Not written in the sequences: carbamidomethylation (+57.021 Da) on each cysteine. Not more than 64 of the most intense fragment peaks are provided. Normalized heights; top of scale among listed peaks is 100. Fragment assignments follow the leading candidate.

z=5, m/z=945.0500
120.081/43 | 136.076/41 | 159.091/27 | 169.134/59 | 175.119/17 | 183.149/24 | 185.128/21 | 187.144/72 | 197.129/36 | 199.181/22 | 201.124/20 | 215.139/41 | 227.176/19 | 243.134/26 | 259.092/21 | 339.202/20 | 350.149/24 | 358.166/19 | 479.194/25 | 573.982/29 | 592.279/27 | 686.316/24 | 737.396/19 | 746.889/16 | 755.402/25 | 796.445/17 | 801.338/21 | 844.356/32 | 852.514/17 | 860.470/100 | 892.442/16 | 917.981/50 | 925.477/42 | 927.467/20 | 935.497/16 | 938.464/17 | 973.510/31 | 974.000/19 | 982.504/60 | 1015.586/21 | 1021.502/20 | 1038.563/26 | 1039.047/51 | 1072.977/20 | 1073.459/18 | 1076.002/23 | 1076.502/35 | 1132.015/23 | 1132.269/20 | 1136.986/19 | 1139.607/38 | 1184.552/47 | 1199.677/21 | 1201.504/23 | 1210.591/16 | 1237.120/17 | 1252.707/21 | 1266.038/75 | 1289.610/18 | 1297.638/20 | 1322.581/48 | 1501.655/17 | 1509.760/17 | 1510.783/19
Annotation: y1 (175.119); y7 (925.477); y8 (1038.563); y9 (1139.607); y10 (1252.707); y12 2+ (755.402); y14 2+ (860.470); y14 3+ (573.982); y15 2+ (917.981); y16 2+ (982.504); y17 2+ (1039.047); b2 (197.129); b19 2+ (1136.986); b20 2+ (1201.504); b20 3+ (801.338); b21 2+ (1266.038); b21 3+ (844.356); b22 2+ (1322.581); y12-NH3 2+ (746.889); y16-H2O 2+ (973.510); y16-NH3 2+ (974.000); a2 (169.134); LT-CO internal (187.144); II-CO internal (199.181); VT internal (201.124); LT internal (215.139); II internal (227.176); EL internal (243.134); EE internal (259.092); PIQ internal (339.202)
Peptide: PVTDSNKDEEDQEEERELEEEIIEDPIQELTIEEHLIER via the M+1 peak
Reliability: 0.90
Chemical formula: C198H315N51O82
Intensity explained: 58%
Source protein: Nucleolar complex protein 3 homolog (NOC3L, Q8WTT2)
Position in protein: 169-207
Taxon: Homo sapiens
Measured neutral mass: 4720.214 Da (M+1 peak)

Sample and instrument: Source species: Homo sapiens. Experimental condition: strain: RPE-1; material: cells. Protein digestion was performed with trypsin. MS/MS fragmentation: HCD.